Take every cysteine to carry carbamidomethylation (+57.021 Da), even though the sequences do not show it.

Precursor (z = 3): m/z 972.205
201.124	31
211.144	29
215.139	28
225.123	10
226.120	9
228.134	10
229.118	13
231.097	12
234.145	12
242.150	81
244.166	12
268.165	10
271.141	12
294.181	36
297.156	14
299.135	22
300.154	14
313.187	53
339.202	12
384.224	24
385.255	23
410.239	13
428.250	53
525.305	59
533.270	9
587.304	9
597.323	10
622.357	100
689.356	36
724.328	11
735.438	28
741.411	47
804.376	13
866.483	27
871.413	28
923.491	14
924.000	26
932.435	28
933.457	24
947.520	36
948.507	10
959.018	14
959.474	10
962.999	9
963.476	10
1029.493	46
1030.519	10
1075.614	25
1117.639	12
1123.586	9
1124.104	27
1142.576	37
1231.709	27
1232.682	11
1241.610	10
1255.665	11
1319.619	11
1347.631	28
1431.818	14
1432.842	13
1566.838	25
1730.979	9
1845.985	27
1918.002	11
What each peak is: 234.15 is y2 +SK | 428.25 is y4 +PP | 525.31 is y5 +P | 622.36 is y6 +P | 735.44 is y7 +L | 947.52 is y9 +PD | 1075.61 is y10 +K | 1231.71 is y12 +GV | 1431.82 is y14 +SL | 1730.98 is y17 +GIE | 1845.99 is y18 +N(+0.98) | 923.49 is y18 2+ | 959.02 is y19 2+ +A | 242.15 is b2 +LQ | 313.19 is b3 +A | 384.22 is b4 +A | 410.24 is y4-H2O | 225.12 is b2-NH3 | 201.12 is int. SL | 211.14 is int. LP | 215.14 is int. TL | 229.12 is int. EV | 231.10 is int. TE | 271.14 is int. QAA | 300.15 is int. EVA | 924.00 is y18 2+ isotope
Assignment: LQAAATLTEVAN(+0.98)GIESLGVKPDLPPPPSK
Estimated confidence: 0.75
Lower-ranked matches: other (confidence 0.25)
Observed mass: 2913.593 Da

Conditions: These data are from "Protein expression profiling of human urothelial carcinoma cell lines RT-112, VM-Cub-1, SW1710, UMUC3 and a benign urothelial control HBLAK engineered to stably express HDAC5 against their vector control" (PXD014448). The sample under study is from Homo sapiens. The sample: strain: VM-CUB-1; material: cultured cells; genotype: HDAC5 overexpression (lentiviral); health: urothelial carcinoma; medium: DMEM GlutaMAX with 10% fetal calf serum. Cleavage enzyme: trypsin. Instrument: Q Exactive (fragmentation by HCD).